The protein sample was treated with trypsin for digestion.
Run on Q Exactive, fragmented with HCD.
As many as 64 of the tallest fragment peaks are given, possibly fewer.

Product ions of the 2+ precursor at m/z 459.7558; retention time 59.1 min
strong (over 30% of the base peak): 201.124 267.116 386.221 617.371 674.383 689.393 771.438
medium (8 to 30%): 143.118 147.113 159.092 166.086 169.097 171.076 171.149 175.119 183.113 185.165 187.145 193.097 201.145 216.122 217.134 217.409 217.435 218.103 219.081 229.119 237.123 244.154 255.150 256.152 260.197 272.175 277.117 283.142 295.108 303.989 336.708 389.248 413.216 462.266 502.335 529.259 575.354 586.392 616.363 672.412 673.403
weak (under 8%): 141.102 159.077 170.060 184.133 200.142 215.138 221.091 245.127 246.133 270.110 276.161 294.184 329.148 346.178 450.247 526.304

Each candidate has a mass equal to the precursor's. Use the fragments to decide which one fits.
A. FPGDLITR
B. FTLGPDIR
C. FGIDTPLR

Option A: FPGDLITR. The counts of b and y ions that match are 9 for A, 3 for B and 3 for C.

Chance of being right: 0.99
What each peak is: {"y1": 175.119, "y2": 276.161, "y3": 389.248, "y4": 502.335, "y5": 617.371, "y6": 674.383, "y7": 771.438, "y7++": 386.221, "b2": 245.127, "a2": 217.134, "internal-PGD": 270.110}